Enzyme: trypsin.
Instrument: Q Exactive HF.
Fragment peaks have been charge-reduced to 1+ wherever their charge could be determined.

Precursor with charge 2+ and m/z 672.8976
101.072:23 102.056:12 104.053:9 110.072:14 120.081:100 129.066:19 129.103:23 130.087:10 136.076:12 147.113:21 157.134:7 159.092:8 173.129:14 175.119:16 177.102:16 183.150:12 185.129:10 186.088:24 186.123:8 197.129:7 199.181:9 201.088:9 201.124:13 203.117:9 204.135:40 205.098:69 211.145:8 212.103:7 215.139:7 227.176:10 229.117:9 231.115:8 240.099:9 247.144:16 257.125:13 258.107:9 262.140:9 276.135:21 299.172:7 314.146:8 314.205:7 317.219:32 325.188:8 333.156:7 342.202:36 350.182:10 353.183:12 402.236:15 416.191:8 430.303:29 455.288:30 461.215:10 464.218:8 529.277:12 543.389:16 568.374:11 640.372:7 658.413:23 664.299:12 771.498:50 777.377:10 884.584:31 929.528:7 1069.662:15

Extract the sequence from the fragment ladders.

With m/z 672.8976 and charge 2+, the precursor has a neutral mass of 1343.781 Da.

We read the y series from the C-terminus, starting from water plus a proton (19.018):
y1 147.113: +128.095 = K
y2 204.135: +57.022 = G
y3 317.219: +113.084 = L/I
y4 430.303: +113.084 = L/I
y5 543.389: +113.086 = L/I
y6 658.413: +115.024 = D
y7 771.498: +113.085 = L/I
y8 884.584: +113.086 = L/I
y10 1069.662: +185.078 = tentatively A + N, or G + Q, order unknown
Final y -> MH+: 275.13 = tentatively F + Q, or K + M(+15.99), order unknown

The b ions, taken from the N-terminus, build up from a proton (1.007):
b2 205.098: +204.091 = tentatively F + G, order unknown
b3 276.135: +71.037 = A
b4 333.156: +57.021 = G
b5 461.215: +128.059 = Q

Putting the steps together: (204.091 Da)AGQLLDLLLGK. This is not a full sequence. L stands for leucine or isoleucine, which have the same mass.

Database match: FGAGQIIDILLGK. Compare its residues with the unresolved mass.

204.091 Da is FG, whose residues add up to 204.090.
Whole peptide: calculated 1343.781 Da, measured 1343.781.

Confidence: almost certain
Fragment ions: imm Q 101.072 | imm F 120.081 | internal GA 129.066 | y1-H2O 129.103 | y1-NH3 130.087 | y1 147.113 | a2 177.102 | internal GQ 186.088 | y2-H2O 186.123 | internal II-CO 199.181 | internal ID-CO 201.124 | y2 204.135 | b2 205.098 | internal II 227.176 | internal ID 229.117 | internal AGQ 257.125 | b3 276.135 | internal GQI 299.172 | internal GAGQ 314.146 | y3 317.219 | b4 333.156 | internal IID 342.202 | y4 430.303 | internal IIDI 455.288 | b5 461.215 | y5 543.389 | y6 658.413 | y7 771.498 | y8 884.584 | y10 1069.662